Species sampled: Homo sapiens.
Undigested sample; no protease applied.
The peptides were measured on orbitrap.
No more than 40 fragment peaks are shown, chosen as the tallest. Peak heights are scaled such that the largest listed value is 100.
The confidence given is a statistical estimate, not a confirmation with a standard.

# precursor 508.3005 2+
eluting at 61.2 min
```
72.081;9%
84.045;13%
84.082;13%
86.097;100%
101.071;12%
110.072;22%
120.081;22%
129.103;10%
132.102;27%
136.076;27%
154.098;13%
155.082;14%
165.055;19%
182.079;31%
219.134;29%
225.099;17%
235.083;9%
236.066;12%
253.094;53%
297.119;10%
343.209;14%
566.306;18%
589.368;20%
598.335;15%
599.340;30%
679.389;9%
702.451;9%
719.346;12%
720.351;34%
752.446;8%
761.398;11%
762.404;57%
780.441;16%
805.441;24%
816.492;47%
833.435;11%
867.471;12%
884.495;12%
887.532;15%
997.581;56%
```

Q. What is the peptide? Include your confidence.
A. QANIRLTSL
Certainty: very high
Close rivals: none

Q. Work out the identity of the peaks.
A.
84.045  imm Q-17
86.097  imm L/I
101.071  a(1)
132.102  y(1)
219.134  y(2)
297.119  b(3)-17
566.306  b(5)-17
589.368  y(5)
679.389  b(6)-17
702.451  y(6)
780.441  b(7)-17
816.492  y(7)
867.471  b(8)-17
884.495  b(8)
887.532  y(8)

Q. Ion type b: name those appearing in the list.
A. b8.

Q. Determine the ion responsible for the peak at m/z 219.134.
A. Peak m/z 219.134 -> y(2): the last 2 residues (SL), charge 1+.

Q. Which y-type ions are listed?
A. y1, y2, y5, y6, y7 and y8.